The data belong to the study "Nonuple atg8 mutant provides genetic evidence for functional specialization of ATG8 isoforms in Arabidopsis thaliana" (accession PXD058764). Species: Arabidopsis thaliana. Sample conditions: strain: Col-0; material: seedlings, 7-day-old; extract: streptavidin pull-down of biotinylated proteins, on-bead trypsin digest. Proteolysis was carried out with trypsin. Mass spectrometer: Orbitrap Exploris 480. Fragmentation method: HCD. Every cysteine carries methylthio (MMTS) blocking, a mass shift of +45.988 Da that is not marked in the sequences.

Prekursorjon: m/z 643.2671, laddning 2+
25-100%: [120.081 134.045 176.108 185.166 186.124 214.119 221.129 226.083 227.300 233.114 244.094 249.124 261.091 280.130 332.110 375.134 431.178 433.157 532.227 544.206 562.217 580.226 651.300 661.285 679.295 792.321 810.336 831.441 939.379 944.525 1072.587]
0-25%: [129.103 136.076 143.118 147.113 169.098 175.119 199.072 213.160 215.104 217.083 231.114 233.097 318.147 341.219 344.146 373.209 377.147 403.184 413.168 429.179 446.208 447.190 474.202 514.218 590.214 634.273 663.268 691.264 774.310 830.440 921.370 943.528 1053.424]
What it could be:
1) FTSEDVMQ[+0.9840]NVD	70%
2) FTSEDVMQN[+0.9840]VD	30%
The fragments leave the site open.
From protein: Large ribosomal subunit protein uL24z (RPL26A, P51414)
Neutral mass: 1284.520 Da
Peak labels (best match):
m/z 134.045: y1
m/z 233.114: y2
m/z 249.124: b2
m/z 580.226: b5
m/z 679.295: b6
m/z 810.336: b7
m/z 939.379: b8
m/z 1053.424: b9
m/z 215.104: y2-18
m/z 590.214: y5-17
m/z 231.114: b2-18
m/z 318.147: b3-18
m/z 447.190: b4-18
m/z 562.217: b5-18
m/z 661.285: b6-18
m/z 792.321: b7-18
m/z 921.370: b8-18
m/z 221.129: a2
m/z 651.300: a6
m/z 186.124: internal-NV-28
m/z 199.072: internal-SE-18
m/z 214.119: internal-NV
m/z 217.083: internal-SE
m/z 233.097: internal-MQ[+0.9840]-28
m/z 244.094: internal-Q[+0.9840]N
m/z 261.091: internal-MQ[+0.9840]
m/z 332.110: internal-SED
m/z 344.146: internal-EDV
m/z 375.134: internal-MQ[+0.9840]N
m/z 431.178: internal-SEDV
m/z 433.157: internal-TSED
m/z 474.202: internal-VMQ[+0.9840]N
m/z 120.081: imm. F